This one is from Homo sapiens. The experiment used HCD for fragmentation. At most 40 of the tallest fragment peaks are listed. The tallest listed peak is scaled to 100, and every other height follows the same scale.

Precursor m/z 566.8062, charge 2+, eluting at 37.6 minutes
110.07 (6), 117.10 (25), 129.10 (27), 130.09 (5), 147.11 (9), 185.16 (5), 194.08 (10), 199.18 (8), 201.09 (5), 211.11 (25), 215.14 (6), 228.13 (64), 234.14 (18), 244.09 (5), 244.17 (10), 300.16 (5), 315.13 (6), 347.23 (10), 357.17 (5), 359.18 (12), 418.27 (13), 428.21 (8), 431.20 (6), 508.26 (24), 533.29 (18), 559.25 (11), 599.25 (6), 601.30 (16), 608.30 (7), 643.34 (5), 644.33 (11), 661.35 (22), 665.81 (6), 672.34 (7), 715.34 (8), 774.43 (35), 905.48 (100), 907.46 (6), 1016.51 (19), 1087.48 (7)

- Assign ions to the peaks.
  147.11 [y1] | 234.14 [y2] | 347.23 [y3] | 418.27 [y4] | 533.29 [y5] | 661.35 [y6] | 774.43 [y7] | 905.48 [y8] | 228.13 [b2] | 359.18 [b3] | 715.34 [b6] | 129.10 [y1-H2O] | 130.09 [y1-NH3] | 643.34 [y6-H2O] | 644.33 [y6-NH3] | 1016.51 [y9-NH3] | 508.26 [y9-H2O^2] | 211.11 [b2-NH3] | 244.09 [internal-QD] | 300.16 [internal-DAI] | 315.13 [internal-QDA] | 357.17 [internal-LQD] | 428.21 [internal-LQDA]

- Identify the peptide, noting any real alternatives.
  VQMLQDAISK (0.99)

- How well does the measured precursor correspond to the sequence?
  With a calculated m/z of 566.8052, the error comes to +1.8 ppm.

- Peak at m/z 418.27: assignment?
  The m/z 418.27 peak is y4, meaning the last 4 residues (AISK), charge 1+.

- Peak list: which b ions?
  b2, b3 and b6.

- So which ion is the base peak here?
  Peak m/z 905.48 -> y8: the last 8 residues (MLQDAISK), charge 1+.